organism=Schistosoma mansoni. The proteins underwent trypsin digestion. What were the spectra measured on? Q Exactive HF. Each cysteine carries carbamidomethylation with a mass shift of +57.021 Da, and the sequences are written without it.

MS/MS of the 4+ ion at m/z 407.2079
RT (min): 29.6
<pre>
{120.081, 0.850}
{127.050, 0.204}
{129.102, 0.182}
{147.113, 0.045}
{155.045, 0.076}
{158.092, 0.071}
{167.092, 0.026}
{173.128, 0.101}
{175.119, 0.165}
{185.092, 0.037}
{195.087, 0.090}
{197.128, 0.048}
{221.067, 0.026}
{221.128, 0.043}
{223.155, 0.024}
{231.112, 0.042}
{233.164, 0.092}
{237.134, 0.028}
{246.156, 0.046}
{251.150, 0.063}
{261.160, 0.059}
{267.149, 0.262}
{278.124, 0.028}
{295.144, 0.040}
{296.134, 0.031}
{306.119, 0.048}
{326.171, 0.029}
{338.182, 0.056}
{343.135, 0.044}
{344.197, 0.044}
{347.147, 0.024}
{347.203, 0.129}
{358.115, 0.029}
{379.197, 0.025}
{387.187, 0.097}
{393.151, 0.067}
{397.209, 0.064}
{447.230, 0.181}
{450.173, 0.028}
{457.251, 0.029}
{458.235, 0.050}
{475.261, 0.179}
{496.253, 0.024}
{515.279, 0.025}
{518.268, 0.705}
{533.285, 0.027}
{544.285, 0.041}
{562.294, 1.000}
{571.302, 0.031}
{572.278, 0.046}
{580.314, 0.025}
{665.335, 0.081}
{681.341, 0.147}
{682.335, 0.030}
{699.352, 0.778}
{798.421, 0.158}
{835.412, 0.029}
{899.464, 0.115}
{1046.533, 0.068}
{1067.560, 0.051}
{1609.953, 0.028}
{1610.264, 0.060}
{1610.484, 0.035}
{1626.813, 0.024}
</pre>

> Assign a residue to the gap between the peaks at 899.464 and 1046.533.
Peak-to-peak difference 147.069; matches phenylalanine (F), residue mass 147.068.

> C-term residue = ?
Arginine, symbol R.

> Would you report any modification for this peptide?
Negative.

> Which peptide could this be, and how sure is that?
GNTGHLFTVHSQTAR
Posterior probability: 99%
Next best: none close

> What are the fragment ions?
{"y5": 562.29, "imm F": 120.08, "y6": 699.35, "y4": 475.26, "y1": 175.12, "y7": 798.42, "y6-H2O": 681.34, "y3": 347.20, "y8": 899.46, "int(LF-CO)": 233.16, "int(GH)": 195.09, "b2-NH3": 155.05, "y1-NH3": 158.09, "y9": 1046.53, "int(HL)": 251.15, "int(LF)": 261.16, "int(TVH)": 338.18, "y4-NH3": 458.24, "y2": 246.16, "y5-H2O": 544.29, "int(TGH)": 296.13, "y4-H2O": 457.25, "int(TGH-H2O)": 278.12, "int(VH)": 237.13, "b5-NH3": 450.17, "int(GH-CO)": 167.09, "y10++": 580.31, "int(HL-CO)": 223.16}

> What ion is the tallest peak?
m/z 562.294: y5, the last 5 residues (SQTAR), charge 1+.

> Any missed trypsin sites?
No missed sites.

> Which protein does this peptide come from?
Putative collagen alpha-1(V) chain (G4V8A8), residues 1542 to 1556.

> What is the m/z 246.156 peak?
Ion: y2. m/z: 246.156. Corresponds to the last 2 residues (AR), charge 1+.